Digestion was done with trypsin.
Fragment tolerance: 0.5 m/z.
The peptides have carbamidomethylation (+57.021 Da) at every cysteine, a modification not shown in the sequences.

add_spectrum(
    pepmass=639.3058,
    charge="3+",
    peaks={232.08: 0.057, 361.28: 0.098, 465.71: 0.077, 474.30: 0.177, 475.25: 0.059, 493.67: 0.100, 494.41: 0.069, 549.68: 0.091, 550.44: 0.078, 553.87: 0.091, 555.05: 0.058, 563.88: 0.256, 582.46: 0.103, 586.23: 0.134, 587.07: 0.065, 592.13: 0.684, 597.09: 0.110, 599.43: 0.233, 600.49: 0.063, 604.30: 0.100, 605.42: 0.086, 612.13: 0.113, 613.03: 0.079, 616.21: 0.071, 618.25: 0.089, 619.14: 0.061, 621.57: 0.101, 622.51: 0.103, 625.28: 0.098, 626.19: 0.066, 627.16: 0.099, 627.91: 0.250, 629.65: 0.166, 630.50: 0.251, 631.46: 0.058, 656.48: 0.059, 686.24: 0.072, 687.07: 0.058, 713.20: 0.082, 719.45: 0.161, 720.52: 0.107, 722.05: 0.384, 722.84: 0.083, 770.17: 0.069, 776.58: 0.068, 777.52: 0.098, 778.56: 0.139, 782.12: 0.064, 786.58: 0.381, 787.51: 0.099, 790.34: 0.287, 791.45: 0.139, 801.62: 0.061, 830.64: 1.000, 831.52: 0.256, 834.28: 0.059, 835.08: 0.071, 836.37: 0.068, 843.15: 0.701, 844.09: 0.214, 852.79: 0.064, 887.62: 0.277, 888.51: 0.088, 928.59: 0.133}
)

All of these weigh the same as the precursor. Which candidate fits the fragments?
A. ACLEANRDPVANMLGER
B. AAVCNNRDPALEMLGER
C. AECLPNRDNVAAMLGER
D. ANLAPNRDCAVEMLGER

Choice A, ACLEANRDPVANMLGER.

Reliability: 0.99
Peak identities: y15^2 at 843.15; y13^2 or b13^2 at 722.05; y14^2 at 786.58; y7 at 790.34; b10^2 at 563.88; b11^2 at 599.43; y4 or b4 at 474.30; y11^2 at 629.65; y6 at 719.45; b14^2 at 778.56; y7 isotope at 791.45; y9^2 at 493.67; y3 at 361.28; b8^2 at 465.71; b12^2 at 656.48; b2 at 232.08